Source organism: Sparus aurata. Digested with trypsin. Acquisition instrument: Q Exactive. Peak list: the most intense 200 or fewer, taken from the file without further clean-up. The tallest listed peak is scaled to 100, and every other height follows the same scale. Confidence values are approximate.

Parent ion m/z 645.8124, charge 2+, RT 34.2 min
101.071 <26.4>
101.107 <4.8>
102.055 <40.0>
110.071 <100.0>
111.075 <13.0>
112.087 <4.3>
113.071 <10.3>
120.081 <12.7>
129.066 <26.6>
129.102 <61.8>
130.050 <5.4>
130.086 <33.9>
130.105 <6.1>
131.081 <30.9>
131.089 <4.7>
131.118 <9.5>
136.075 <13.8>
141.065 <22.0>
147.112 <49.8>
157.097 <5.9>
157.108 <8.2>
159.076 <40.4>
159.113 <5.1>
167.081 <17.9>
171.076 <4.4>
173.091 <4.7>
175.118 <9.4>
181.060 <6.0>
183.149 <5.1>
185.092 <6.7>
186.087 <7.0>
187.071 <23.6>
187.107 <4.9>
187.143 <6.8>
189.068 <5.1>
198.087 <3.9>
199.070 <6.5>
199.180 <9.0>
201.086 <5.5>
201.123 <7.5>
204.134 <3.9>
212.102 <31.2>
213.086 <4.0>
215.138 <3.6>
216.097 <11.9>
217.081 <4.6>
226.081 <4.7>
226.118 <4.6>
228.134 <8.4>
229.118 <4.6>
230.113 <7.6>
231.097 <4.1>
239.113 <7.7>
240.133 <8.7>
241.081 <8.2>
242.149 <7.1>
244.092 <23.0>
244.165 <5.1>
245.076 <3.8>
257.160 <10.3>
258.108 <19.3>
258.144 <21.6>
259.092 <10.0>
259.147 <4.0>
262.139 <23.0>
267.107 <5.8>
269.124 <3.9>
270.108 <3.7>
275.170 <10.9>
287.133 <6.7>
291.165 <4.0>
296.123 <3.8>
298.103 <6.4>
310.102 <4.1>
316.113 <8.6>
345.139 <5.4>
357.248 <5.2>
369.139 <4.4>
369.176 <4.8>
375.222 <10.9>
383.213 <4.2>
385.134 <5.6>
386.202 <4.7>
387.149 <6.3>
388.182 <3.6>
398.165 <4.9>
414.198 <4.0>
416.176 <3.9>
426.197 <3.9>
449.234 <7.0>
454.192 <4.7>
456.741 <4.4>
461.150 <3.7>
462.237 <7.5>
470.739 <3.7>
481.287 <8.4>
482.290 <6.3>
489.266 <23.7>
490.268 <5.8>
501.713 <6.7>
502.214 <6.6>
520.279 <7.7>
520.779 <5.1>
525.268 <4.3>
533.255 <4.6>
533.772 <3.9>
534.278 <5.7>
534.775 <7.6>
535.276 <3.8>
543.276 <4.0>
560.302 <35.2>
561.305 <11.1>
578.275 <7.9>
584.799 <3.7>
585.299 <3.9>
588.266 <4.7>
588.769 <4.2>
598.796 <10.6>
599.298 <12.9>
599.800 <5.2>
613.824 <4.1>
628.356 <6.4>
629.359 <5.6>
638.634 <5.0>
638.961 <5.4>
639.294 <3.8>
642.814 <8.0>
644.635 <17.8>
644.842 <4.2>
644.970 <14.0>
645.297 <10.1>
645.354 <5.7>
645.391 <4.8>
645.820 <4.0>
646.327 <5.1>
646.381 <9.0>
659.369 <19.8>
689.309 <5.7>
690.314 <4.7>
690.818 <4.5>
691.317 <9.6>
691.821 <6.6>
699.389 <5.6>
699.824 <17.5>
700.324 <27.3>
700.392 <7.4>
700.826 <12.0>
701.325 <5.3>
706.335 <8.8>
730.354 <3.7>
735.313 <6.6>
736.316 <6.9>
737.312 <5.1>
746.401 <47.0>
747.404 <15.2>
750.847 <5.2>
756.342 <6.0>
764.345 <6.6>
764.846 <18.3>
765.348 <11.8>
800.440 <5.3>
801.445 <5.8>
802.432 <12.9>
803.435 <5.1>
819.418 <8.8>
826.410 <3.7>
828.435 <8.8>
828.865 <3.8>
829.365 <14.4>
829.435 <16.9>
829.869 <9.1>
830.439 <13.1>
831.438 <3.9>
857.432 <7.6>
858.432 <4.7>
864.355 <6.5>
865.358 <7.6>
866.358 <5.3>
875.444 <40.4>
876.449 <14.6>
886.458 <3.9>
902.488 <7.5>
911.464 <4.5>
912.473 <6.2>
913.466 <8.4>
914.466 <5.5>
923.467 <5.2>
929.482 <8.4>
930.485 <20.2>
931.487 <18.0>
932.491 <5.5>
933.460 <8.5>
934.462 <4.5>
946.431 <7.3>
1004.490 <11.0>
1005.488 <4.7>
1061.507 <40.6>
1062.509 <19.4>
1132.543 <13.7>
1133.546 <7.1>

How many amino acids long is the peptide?
Number of residues: 13.

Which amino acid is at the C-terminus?
Residue: lysine (K).

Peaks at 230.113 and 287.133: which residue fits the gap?
The match is glycine (G): gap 57.020, residue mass 57.021.

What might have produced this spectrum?
  ASAGEESVANLDK - near certain

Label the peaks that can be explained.
101.11 → Imm-K
102.06 → Imm-E
129.10 → y1-H2O
130.09 → y1-NH3
130.11 → y1-H2O+i
131.08 → a2
131.09 → y1-NH3+i
141.07 → b2-H2O
147.11 → y1
159.08 → b2
198.09 → internal-SAG-H2O
212.10 → b3-H2O
216.10 → internal-SAG
230.11 → b3
240.13 → internal-SVA-H2O
258.11 → internal-AGE
258.14 → internal-SVA
259.15 → internal-SVA+i
262.14 → y2
269.12 → b4-H2O
287.13 → b4
298.10 → internal-GEE-H2O
316.11 → internal-GEE
345.14 → internal-SAGE
375.22 → y3
387.15 → internal-AGEE
388.18 → a5
398.17 → b5-H2O
414.20 → internal-ANLD
416.18 → b5
489.27 → y4
490.27 → y4+i
543.28 → y5-NH3
560.30 → y5
561.31 → y5+i
659.37 → y6
746.40 → y7
747.40 → y7+i
857.43 → y8-H2O
858.43 → y8-H2O+i
875.44 → y8
876.45 → y8+i
1004.49 → y9
1005.49 → y9+i
1061.51 → y10
1062.51 → y10+i
1132.54 → y11
1133.55 → y11+i

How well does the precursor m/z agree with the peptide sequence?
By calculation the m/z is 645.8122, which means an error of +0.3 ppm.

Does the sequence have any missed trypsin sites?
There are none.

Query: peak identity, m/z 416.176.
Assignment for m/z 416.176: b5, i.e. the first 5 residues (ASAGE), charge 1+.

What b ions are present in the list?
b2, b3, b4 and b5.